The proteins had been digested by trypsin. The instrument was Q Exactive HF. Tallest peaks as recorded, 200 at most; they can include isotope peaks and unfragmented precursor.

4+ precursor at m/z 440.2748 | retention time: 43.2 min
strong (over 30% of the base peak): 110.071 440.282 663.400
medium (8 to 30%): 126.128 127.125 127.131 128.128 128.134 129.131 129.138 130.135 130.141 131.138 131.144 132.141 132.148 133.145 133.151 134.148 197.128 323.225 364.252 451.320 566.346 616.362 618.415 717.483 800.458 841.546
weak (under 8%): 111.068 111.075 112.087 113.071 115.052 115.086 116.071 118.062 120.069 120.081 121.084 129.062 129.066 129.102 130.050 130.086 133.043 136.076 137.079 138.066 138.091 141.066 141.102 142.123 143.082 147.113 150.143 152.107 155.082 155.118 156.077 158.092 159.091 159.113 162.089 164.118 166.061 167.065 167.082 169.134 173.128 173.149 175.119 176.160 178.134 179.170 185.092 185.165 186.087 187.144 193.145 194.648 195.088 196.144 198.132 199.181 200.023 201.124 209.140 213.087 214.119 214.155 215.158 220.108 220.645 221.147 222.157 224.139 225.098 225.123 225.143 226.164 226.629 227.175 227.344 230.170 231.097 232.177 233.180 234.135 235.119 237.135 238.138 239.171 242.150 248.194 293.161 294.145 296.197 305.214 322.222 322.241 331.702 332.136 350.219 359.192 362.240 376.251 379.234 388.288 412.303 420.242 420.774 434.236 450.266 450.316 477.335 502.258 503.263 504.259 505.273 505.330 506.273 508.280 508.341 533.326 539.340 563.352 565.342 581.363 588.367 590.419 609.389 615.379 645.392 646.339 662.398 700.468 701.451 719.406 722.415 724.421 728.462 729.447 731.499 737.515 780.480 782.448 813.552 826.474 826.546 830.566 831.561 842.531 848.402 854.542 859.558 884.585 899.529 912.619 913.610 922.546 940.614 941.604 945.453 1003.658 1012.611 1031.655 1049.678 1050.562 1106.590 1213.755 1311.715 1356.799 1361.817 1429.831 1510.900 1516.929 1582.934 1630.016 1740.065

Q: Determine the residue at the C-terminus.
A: Lysine, symbol K.

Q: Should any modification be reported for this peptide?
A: Yes, specifically a TMTpro tag on the N-terminus and a TMTpro tag on K10.

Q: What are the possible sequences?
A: [TMTpro]-QLSILVHPDK[TMTpro], confident

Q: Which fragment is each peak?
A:
- 451.32: y1
- 226.16: y1++
- 566.35: y2
- 663.40: y3
- 800.46: y4
- 899.53: y5
- 450.27: y5++
- 1012.61: y6
- 563.35: y7++
- 859.56: b5
- 645.39: y3-H2O
- 782.45: y4-H2O
- 615.38: b3-H2O
- 616.36: b3-NH3
- 728.46: b4-H2O
- 729.45: b4-NH3
- 841.55: b5-H2O
- 842.53: b5-NH3
- 940.61: b6-H2O
- 941.60: b6-NH3
- 539.34: b7-H2O++
- 831.56: a5
- 173.13: int(LS-CO)
- 185.09: int(PD-CO)
- 199.18: int(IL-CO)
- 201.12: int(LS)
- 209.14: int(VH-CO)
- 213.09: int(PD)
- 227.18: int(IL)
- 235.12: int(HP)
- 237.14: int(VH)
- 350.22: int(LVH)
- 110.07: imm H
- 305.21: tag ion
- 126.13: reporter
- 127.13: reporter
- 127.13: reporter
- 128.13: reporter
- 128.13: reporter
- 129.13: reporter
- 129.14: reporter
- 130.14: reporter
- 130.14: reporter
- 131.14: reporter
- 131.14: reporter
- 132.14: reporter
- 132.15: reporter
- 133.15: reporter
- 133.15: reporter
- 134.15: reporter
- 111.08: imm H 13C
- 238.14: int(VH) 13C